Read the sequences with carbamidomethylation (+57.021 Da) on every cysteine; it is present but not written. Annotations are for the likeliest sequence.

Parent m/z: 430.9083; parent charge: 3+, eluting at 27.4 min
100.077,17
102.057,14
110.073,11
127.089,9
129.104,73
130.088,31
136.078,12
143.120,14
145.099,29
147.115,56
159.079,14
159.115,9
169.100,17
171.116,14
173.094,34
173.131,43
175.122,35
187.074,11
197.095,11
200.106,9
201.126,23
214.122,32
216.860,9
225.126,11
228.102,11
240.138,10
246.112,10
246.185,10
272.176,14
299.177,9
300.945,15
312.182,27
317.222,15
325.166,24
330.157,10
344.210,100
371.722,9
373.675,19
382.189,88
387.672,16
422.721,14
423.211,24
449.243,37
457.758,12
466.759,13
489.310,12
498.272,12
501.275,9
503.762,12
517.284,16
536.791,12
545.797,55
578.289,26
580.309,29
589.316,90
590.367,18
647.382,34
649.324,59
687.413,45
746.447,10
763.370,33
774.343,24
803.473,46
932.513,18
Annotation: 102.057 [imm E]; 129.104 [y1-H2O]; 130.088 [y1-NH3]; 147.115 [y1]; 159.115 [y3²⁺]; 173.131 [a2]; 201.126 [b2]; 228.102 [int. SGT-H2O]; 240.138 [b3-H2O]; 246.112 [int. SGT]; 246.185 [y2]; 317.222 [y3]; 457.758 [y9-H2O²⁺]; 466.759 [y9²⁺]; 517.284 [y10²⁺]; 536.791 [y11-H2O²⁺]; 545.797 [y11²⁺]; 580.309 [y12-H2O²⁺]; 589.316 [y12²⁺]; 647.382 [y6]; 746.447 [y7]; 803.473 [y8]; 932.513 [y9]
Sequences that fit: {"LSGTEGVSKDAVK": "99%"}
Mods: none | Molecular formula: C54H95N15O21 | Calculated monoisotopic mass: 1289.6827 Da | Error: +15.8 ppm | Intensity explained: 40% | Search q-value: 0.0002 | Observed mass: 1289.703 Da | Residues whose order the peaks leave open: S8-D10

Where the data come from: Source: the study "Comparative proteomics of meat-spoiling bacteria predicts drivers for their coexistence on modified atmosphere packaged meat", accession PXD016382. Recorded for this sample: material: bacterial cells; medium: meat simulation medium; time: exponential growth phase. Digestion was done with trypsin. The instrument in this experiment was Q Exactive HF-X; ions were fragmented by HCD.